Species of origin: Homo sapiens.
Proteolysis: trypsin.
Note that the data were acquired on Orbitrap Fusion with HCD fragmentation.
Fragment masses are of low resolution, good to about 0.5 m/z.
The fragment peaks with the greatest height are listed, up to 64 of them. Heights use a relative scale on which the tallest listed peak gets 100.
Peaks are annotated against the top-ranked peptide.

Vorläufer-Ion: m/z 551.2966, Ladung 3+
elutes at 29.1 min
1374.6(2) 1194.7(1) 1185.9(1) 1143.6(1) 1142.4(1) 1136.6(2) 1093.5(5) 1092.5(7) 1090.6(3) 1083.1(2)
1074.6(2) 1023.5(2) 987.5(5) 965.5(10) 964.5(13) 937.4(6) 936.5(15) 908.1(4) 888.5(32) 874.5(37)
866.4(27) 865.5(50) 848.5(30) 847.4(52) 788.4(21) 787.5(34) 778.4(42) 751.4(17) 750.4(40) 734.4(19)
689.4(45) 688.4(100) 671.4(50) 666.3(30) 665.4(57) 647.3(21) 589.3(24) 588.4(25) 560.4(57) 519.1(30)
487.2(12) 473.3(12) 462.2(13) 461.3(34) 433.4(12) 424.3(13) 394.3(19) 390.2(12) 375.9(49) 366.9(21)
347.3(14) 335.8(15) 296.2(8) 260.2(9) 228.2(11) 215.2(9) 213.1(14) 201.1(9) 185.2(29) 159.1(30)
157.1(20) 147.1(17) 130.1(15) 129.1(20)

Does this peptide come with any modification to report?
No, none.

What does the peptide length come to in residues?
16 residues in total.

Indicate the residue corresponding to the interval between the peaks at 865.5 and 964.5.
The interval measures 99.0 and matches valine (V), residue mass 99.1.

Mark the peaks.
{"688.4": "y6", "560.4": "y5", "665.4": "b7", "847.4": "b9-H2O", "865.5": "b9", "671.4": "y6-NH3", "689.4": "y6 M+1", "778.4": "b8", "874.5": "y8", "461.3": "y4", "787.5": "y7", "848.5": "b9-H2O M+1", "666.3": "b7 M+1", "866.4": "b9 M+1", "647.3": "b7-H2O", "788.4": "y7 M+1", "129.1": "y1-H2O", "394.3": "y7(2+)", "147.1": "y1", "347.3": "y3", "964.5": "b10", "424.3": "b9-H2O(2+)", "462.2": "y4 M+1", "390.2": "b8(2+)", "433.4": "b9(2+)", "965.5": "b10 M+1", "260.2": "y2", "1092.5": "b11", "987.5": "y9", "1093.5": "b11 M+1"}

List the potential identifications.
GSYRGGSISVQVNSIK
How sure: 99%

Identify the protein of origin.
Nucleolar and coiled-body phosphoprotein 1 (NOLC1, Q14978), residues 680 to 695.

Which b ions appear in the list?
b7, b8, b9, b10 and b11.